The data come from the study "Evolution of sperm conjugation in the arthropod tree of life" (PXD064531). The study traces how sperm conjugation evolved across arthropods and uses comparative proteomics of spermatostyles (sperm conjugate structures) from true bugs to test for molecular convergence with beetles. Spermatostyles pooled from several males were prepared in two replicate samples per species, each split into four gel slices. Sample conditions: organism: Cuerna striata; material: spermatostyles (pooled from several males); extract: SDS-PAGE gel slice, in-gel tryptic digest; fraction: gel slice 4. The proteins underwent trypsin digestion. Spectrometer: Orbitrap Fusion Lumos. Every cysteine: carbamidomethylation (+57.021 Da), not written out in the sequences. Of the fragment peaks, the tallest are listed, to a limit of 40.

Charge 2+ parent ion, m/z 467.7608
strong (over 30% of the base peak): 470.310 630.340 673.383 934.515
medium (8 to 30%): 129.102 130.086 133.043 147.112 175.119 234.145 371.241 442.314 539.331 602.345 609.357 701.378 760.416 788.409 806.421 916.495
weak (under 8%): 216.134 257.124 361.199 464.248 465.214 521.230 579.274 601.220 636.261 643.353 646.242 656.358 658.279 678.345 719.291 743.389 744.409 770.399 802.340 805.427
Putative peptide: RTLVCASK (prob. 99%)
Theoretical neutral mass: 933.5066 Da; Error: +0.5 ppm; Intensity explained: 73%; Cleavages seen: 5 of 7; From protein: Uncharacterized protein (g.21967, A0A1B6GLW6); Position in protein: 436-443; Residues whose order the peaks leave open: R1-L3
Fragment ions:
y1: 147.112
y2: 234.145
y4: 465.214
b3: 371.241
b4: 470.310
b5: 630.340
b6: 701.378
b7: 788.409
y1-H2O: 129.102
y1-NH3: 130.086
y2-H2O: 216.134
b7-H2O: 770.399
a4: 442.314
a5: 602.345
a6: 673.383
a7: 760.416
parent: 934.515
immonium C(cam): 133.043